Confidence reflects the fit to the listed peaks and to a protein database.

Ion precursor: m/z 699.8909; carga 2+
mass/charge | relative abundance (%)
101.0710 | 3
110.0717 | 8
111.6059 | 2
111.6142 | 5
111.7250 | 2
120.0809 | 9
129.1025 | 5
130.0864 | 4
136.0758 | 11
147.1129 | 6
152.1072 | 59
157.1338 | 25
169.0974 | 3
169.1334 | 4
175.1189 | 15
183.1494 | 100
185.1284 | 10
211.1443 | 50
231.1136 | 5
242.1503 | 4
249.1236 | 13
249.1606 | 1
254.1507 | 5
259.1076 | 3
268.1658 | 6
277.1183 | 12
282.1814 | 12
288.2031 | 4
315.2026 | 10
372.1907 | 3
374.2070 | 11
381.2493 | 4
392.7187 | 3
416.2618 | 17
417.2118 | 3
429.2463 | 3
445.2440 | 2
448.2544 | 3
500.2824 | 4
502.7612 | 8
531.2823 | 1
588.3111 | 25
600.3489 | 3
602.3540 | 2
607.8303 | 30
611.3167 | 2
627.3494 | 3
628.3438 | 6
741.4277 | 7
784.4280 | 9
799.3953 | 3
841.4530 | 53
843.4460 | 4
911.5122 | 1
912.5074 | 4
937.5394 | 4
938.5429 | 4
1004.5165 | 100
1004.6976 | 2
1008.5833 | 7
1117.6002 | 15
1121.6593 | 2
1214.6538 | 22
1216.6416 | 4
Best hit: ALPIYGK[Crotonyl]GDQIR [very strong]
Modifications: crotonylation on K7 | Elemental formula: C64H103N17O18 | Theoretical neutral mass: 1397.7667 Da | Precursor mass error: +0.4 ppm | Matched intensity: 70% | Cleavages seen: 9 of 11 | Protein: dTDP-glucose 4,6-dehydratase 1 (rfbB, P37759) | Taxon: Escherichia coli | Observed mass: 1397.767 Da
Peak assignments:
* 101.0710 = immonium Q
* 136.0758 = immonium Y
* 157.1338 = a2
* 175.1189 = y1
* 183.1494 = internal LP-CO
* 185.1284 = b2
* 211.1443 = internal LP
* 242.1503 = internal QI
* 254.1507 = internal GK[Crotonyl]
* 282.1814 = b3
* 288.2031 = y2
* 374.2070 = internal PIY
* 392.7187 = y6²⁺
* 416.2618 = y3
* 417.2118 = internal YGK[Crotonyl]
* 502.7612 = y8²⁺
* 588.3111 = y5
* 607.8303 = y10²⁺
* 627.3494 = internal PIYGK[Crotonyl]
* 784.4280 = y6
* 841.4530 = y7
* 1004.5165 = y8
* 1117.6002 = y9
* 1214.6538 = y10

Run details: In terms of species, the sample is from Escherichia coli. The sample: material: whole-cell protein; genotype: wild type; extract: crotonyl-lysine peptide enrichment. Protease used: trypsin. Instrument = Q Exactive; fragmentation = HCD.